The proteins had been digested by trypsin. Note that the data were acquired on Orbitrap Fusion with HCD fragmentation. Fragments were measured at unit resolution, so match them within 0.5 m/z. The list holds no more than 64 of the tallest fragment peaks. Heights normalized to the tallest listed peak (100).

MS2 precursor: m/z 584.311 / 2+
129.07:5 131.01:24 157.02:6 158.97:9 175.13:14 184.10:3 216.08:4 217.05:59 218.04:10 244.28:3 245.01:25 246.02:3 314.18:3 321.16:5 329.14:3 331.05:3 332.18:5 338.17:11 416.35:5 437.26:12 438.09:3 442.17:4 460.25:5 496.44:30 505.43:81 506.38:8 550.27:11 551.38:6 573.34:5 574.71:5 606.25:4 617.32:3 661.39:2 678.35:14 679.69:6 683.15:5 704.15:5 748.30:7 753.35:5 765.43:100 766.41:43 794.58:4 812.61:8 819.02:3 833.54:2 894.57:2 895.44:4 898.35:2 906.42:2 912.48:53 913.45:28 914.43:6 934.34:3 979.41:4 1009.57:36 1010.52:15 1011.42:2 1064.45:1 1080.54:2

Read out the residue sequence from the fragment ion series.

With m/z 584.311 and charge 2+, the precursor has a neutral mass of 1166.607 Da.

y ions read from the C-terminal end; the starting point is water plus a proton (19.018):
y1 175.13: +156.11 = R
y2 338.17: +163.04 = Y
y3 437.26: +99.09 = V
y4 550.27: +113.01 = L/I
y5 678.35: +128.08 = K/Q
y6 765.43: +87.08 = S
y7 912.48: +147.05 = F
y8 1009.57: +97.09 = P
y9 1080.54: +70.97 = A
Step from the last y ion to MH+: 87.07 = S

The peptide comes out as SAPFSQLVYR, calculated mass 1166.608 Da. The ladders do not distinguish L from I or K from Q.

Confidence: very strong
Peak assignments:
131.01: a2
157.02: y1-H2O
158.97: b2
175.13: y1
321.16: y2-NH3
338.17: y2
437.26: y3
438.09: y3 13C
496.44: y8-H2O^2
505.43: y8^2
550.27: y4
661.39: y5-NH3
678.35: y5
748.30: y6-NH3
765.43: y6
766.41: y6 13C
895.44: y7-NH3
912.48: y7
913.45: y7 13C
1009.57: y8
1010.52: y8 13C
1080.54: y9